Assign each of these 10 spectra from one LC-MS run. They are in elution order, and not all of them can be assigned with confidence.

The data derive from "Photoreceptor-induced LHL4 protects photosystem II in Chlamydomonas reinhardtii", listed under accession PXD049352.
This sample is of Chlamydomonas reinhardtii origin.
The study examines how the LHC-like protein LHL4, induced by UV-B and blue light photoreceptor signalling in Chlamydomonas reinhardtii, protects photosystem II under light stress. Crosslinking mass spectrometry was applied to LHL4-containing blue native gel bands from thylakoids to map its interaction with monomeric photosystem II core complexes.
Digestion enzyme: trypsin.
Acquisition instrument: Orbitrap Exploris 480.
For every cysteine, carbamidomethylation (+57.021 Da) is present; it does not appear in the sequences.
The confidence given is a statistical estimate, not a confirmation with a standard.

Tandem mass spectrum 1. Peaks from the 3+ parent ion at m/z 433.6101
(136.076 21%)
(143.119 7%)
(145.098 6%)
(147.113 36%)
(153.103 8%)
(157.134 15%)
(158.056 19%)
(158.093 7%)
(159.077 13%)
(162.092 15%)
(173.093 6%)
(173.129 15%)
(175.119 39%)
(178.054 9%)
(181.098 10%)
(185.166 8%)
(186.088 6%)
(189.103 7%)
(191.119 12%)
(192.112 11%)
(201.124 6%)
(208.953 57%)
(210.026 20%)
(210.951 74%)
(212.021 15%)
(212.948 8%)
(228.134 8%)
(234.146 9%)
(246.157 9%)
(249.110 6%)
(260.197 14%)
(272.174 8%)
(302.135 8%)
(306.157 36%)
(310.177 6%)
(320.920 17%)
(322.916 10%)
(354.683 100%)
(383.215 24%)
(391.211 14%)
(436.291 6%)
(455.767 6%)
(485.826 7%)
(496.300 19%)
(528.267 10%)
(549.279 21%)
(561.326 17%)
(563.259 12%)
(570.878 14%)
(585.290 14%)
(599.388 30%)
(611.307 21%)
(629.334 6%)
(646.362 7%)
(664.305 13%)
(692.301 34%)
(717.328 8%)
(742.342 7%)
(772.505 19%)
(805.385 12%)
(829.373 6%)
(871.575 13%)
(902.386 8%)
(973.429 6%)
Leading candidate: TGGLVVKKLVER
Estimated probability: 90%
Modifications: none | Mass error: +0.2 ppm | Bonds covered: 6 of 11 | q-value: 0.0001
Peak annotations: 175.119 = y1 | 599.388 = y11^2 | 772.505 = y6 | 570.878 = y10^2 | 871.575 = y7 | 159.077 = b2 | 485.826 = y8^2 | 158.093 = y1-17 | 436.291 = y7^2
Probably co-isolated: YRENELLHAR (3+, m/z 434.23): 246.157 = y2 | 383.215 = y3 | 496.300 = y4 | 563.259 = b4 | 692.301 = b5 | 805.385 = b6

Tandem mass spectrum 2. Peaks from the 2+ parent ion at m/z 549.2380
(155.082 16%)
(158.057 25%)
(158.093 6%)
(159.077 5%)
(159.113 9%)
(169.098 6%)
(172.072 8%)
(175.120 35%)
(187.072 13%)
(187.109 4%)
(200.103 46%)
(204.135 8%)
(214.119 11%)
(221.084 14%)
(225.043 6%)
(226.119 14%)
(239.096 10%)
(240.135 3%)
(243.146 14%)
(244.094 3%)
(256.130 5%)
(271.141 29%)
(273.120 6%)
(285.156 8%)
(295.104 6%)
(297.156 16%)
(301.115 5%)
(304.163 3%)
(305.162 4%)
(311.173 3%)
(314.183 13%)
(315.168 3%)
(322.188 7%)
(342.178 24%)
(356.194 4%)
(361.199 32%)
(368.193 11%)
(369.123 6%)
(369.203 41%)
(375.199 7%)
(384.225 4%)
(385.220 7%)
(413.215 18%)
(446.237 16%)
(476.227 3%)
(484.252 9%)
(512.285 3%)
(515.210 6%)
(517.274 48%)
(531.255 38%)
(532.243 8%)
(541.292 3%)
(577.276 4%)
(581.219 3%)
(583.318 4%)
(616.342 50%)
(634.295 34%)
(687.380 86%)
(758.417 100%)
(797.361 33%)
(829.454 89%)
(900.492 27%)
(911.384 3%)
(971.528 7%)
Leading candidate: GGGEYGTDWR
Estimated probability: 90%
Modifications: none | Mass error: +3.7 ppm | Bonds covered: 7 of 9 | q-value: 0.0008
Peak annotations: 175.120 = y1 | 634.295 = y5 | 797.361 = y6 | 361.199 = y2 | 172.072 = b3 | 158.093 = y1-17 | 273.120 = a4 | 301.115 = b4 | 577.276 = y4 | 476.227 = y3

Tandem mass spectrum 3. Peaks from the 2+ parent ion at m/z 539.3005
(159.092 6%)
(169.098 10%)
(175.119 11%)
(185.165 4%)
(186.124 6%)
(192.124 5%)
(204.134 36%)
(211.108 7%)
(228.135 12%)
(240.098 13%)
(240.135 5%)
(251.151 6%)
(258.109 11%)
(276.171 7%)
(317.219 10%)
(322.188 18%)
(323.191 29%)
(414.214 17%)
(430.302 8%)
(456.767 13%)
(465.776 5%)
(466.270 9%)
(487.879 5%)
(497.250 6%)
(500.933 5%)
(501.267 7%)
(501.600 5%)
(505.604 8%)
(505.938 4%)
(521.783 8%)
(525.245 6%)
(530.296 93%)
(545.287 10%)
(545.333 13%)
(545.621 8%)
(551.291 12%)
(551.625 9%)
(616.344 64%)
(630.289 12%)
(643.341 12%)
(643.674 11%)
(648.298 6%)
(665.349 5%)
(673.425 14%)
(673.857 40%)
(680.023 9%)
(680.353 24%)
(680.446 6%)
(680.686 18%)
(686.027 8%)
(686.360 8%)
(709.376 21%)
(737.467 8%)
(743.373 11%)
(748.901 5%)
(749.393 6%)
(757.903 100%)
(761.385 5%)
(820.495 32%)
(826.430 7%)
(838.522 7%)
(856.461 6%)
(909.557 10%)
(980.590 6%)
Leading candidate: EQFKDILGK
Estimated probability: 99%
Modifications: none | Mass error: -0.2 ppm | Bonds covered: 6 of 8 | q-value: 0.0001
Peak annotations: 530.296 = precursor-18^2 | 204.134 = y2 | 820.495 = y7 | 673.425 = y6 | 240.098 = b2-18 | 545.333 = y5 | 630.289 = b5-18 | 743.373 = b6-18 | 258.109 = b2 | 317.219 = y3 | 466.270 = y8-17^2 | 430.302 = y4 | 856.461 = b7-18 | 186.124 = y2-18 | 648.298 = b5 | 761.385 = b6 | 465.776 = y8-18^2

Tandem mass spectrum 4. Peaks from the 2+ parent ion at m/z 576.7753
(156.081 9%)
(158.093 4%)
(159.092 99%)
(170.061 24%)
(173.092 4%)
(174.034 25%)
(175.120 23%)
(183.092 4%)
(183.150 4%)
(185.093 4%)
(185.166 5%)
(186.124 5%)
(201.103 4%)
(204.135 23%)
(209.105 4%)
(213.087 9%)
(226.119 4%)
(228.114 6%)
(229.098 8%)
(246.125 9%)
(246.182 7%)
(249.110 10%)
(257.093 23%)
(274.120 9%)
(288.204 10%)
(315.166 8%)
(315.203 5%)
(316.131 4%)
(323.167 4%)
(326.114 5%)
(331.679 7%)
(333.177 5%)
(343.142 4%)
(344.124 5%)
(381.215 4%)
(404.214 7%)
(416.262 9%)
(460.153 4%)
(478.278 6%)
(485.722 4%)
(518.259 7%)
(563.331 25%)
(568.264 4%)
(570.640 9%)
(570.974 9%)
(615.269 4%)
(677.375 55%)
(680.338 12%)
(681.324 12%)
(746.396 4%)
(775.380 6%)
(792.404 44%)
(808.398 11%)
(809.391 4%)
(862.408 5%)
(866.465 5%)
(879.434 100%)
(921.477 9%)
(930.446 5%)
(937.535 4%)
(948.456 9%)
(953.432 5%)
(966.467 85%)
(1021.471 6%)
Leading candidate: WSSDNFQLR
Estimated probability: 99%
Modifications: none | Mass error: +0.1 ppm | Bonds covered: 8 of 8 | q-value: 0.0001
Peak annotations: 879.434 = y7 | 159.092 = W immonium | 966.467 = y8 | 677.375 = y5 | 792.404 = y6 | 563.331 = y4 | 175.120 = y1 | 288.204 = y2 | 274.120 = b2 | 948.456 = y8-18 | 246.125 = a2 | 416.262 = y3 | 775.380 = y6-17 | 862.408 = y7-17 | 158.093 = y1-17 | 568.264 = precursor-17^2 | 343.142 = b3-18

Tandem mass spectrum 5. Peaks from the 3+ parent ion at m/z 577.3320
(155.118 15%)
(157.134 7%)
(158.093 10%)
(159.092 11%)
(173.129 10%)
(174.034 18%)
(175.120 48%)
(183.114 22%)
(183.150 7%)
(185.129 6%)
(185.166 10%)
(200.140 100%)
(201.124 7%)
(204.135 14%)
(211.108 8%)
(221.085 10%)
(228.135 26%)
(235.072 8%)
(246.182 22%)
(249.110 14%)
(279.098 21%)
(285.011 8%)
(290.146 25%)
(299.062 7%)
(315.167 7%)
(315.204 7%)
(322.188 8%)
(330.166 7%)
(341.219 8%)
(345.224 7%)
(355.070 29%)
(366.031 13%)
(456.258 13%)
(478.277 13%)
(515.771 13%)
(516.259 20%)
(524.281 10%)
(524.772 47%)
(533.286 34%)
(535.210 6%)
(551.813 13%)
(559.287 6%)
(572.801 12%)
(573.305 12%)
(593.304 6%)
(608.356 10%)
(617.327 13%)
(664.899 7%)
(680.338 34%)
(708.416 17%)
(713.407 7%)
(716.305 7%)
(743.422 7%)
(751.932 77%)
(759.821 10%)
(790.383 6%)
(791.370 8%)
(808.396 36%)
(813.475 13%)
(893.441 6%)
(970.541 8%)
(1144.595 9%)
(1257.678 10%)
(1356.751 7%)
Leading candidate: NLSSLLEDRKNTIVK
Estimated probability: 90%
Modifications: none | Mass error: +0.4 ppm | Bonds covered: 6 of 14 | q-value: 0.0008
Peak annotations: 200.140 = a2 | 751.932 = y13^2 | 228.135 = b2 | 246.182 = y2 | 708.416 = y12^2 | 551.813 = y9^2 | 608.356 = y10^2 | 211.108 = b2-17 | 315.167 = b3 | 664.899 = y11^2 | 743.422 = y13-17^2

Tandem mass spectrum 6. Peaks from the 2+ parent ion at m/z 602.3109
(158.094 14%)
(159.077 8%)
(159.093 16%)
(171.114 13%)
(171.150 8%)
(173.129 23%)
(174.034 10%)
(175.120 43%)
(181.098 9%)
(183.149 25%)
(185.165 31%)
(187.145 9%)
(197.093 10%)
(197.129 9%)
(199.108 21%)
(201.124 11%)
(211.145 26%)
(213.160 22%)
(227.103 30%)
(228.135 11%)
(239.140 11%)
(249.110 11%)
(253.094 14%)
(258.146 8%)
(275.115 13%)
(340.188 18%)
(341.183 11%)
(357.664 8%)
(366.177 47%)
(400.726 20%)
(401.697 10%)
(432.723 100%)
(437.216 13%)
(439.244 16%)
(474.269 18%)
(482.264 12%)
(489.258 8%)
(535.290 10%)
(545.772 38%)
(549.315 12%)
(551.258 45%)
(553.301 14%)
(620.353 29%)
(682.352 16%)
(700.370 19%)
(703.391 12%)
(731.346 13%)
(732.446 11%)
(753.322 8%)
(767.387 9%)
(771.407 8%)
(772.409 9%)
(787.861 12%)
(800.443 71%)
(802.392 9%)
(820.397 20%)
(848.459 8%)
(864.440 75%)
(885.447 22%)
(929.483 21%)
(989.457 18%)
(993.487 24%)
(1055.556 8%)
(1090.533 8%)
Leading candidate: LPEPM(+15.99)AFLNR
Estimated probability: 99%
Modifications: oxidation on M5 | Mass error: -3.8 ppm | Bonds covered: 7 of 9 | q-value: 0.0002
Peak annotations: 432.723 = y7^2 | 864.440 = y7 | 800.443 = y7-64 | 175.120 = y1 | 545.772 = y9^2 | 620.353 = y5 | 211.145 = b2 | 183.149 = a2 | 993.487 = y8 | 929.483 = y8-64 | 400.726 = y7-64^2 | 340.188 = b3 | 158.094 = y1-17 | 703.391 = y6-64 | 549.315 = y4 | 767.387 = y6 | 1090.533 = y9

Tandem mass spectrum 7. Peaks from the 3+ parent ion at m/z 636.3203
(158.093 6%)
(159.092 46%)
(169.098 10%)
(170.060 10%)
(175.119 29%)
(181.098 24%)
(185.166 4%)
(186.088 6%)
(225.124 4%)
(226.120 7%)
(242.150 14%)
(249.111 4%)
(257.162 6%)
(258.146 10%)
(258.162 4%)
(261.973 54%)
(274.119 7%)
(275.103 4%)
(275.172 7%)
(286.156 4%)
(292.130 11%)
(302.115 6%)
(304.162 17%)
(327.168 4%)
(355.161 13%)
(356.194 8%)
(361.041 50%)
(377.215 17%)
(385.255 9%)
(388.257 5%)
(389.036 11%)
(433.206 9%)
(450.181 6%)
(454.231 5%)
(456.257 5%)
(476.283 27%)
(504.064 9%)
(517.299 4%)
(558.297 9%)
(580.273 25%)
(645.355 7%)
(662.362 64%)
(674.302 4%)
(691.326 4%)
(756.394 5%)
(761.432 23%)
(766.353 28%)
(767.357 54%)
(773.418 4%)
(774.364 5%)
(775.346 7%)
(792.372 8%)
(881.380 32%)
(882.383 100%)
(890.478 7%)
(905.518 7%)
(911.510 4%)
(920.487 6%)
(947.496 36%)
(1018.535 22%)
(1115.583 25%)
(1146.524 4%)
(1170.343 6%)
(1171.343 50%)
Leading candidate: LQNMGFTPAGEVWVTTR
Estimated probability: 99%
Modifications: none | Mass error: -0.9 ppm | Bonds covered: 12 of 16 | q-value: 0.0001
Peak annotations: 662.362 = y5 | 159.092 = W immonium | 947.496 = y8 | 175.119 = y1 | 476.283 = y4 | 1115.583 = y10 | 761.432 = y6 | 1018.535 = y9 | 377.215 = y3 | 242.150 = b2 | 355.161 = internal-PAGE | 558.297 = y10^2 | 792.372 = b7 | 356.194 = b3 | 890.478 = y7 | 775.346 = b7-17 | 226.120 = internal-PAG | 158.093 = y1-17 | 450.181 = internal-NMGF | 774.364 = b7-18 | 454.231 = internal-PAGEV | 1146.524 = b11 | 327.168 = internal-TPAG | 691.326 = b6 | 225.124 = b2-17 | 674.302 = b6-17

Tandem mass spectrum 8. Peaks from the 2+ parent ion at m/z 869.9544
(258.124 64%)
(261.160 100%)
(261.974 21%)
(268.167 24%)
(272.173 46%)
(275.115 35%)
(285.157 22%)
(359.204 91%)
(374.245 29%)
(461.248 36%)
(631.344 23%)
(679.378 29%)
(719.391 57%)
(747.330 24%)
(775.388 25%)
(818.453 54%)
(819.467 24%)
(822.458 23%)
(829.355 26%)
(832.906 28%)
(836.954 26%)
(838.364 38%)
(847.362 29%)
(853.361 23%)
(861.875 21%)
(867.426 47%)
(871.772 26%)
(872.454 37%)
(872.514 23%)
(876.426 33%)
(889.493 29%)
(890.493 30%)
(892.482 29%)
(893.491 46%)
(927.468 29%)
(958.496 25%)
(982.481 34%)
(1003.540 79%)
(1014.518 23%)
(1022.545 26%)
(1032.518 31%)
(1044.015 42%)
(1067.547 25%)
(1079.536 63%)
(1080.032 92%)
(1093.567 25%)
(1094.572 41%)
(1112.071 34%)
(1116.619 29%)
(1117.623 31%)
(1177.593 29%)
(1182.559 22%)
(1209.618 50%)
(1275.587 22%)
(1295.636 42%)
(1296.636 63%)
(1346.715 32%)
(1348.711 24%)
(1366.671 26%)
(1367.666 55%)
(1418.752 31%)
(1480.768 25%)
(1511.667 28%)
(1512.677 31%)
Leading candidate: FLLASDAEAAAGVSAFAK
Estimated probability: 60%
Peak annotations: 261.160 = b2 | 1003.540 = y11-18 | 892.482 = y10 | 374.245 = b3 | 679.378 = y7

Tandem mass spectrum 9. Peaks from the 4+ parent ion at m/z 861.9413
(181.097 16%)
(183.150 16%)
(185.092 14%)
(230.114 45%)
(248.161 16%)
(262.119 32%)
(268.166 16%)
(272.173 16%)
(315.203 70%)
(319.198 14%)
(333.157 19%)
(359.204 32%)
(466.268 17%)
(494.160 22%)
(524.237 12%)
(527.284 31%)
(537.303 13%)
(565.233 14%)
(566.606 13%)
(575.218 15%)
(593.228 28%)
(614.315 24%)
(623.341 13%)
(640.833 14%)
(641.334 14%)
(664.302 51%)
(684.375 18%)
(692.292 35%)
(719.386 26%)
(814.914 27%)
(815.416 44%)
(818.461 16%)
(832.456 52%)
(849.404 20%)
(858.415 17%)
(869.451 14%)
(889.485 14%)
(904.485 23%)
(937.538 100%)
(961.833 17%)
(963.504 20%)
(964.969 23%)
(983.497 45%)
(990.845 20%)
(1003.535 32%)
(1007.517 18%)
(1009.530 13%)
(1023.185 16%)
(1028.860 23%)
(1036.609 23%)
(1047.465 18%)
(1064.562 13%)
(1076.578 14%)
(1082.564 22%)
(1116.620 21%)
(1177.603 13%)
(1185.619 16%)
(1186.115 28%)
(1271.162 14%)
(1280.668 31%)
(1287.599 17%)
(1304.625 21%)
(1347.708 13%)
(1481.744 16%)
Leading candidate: RAAEYM(+15.99)THAPLGSLNSVGGVATEINAVNFVSPR
Estimated probability: 90%
Modifications: oxidation on M6 | Mass error: +3.0 ppm | Bonds covered: 11 of 32 | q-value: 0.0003
Peak annotations: 359.204 = y3 | 1003.535 = y9 | 719.386 = y6 | 964.969 = b19^2 | 1116.620 = y10 | 849.404 = b16-18^2 | 1047.465 = b9 | 858.415 = b16^2 | 818.461 = y7 | 272.173 = y2 | 889.485 = y8 | 623.341 = y11^2 | 524.237 = b9^2
Probably co-isolated: GPIQNLDDHLSNPTVNNAFAFATK (3+, m/z 862.10): 248.161 = y2 | 268.166 = b3 | 319.198 = y3 | 466.268 = y4 | 537.303 = y5 | 684.375 = y6 | 869.451 = y8 | 983.497 = y9 | 1082.564 = y10 | 1280.668 = y12 | 1304.625 = b12 | 1481.744 = y14

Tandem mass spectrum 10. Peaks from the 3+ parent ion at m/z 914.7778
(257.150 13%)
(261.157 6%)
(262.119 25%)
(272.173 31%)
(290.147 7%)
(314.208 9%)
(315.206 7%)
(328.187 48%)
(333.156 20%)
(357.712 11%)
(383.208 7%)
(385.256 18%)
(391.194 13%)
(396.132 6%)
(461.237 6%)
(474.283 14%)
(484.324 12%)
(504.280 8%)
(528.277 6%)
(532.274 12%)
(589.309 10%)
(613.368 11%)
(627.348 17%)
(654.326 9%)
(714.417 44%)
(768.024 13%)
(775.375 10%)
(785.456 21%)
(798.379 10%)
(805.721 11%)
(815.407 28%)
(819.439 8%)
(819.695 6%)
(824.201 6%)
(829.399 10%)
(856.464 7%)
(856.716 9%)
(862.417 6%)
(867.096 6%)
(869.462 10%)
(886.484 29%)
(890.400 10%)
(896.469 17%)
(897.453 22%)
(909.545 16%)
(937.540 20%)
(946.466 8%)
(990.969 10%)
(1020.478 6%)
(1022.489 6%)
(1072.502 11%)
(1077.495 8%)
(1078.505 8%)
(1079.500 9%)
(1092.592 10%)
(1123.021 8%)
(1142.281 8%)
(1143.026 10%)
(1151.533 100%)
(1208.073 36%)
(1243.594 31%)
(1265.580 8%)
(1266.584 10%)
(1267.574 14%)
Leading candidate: (+42.01)-TIAIGTYQEKRTWFDDADDWLR
Estimated probability: 99%
Modifications: acetylation on the N-terminus | Mass error: +1.1 ppm | Bonds covered: 13 of 21 | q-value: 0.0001
Peak annotations: 1151.533 = y18^2 | 328.187 = b3 | 1208.073 = y19^2 | 1243.594 = y20^2 | 474.283 = y3 | 257.150 = b2 | 1072.502 = y16^2 | 805.721 = y19^3 | 890.400 = y7 | 990.969 = y15^2 | 829.399 = y20^3 | 869.462 = b14^2 | 775.375 = y6 | 589.309 = y4 | 1143.026 = y18-17^2 | 1123.021 = y17^2 | 867.096 = y21^3 | 862.417 = y13^2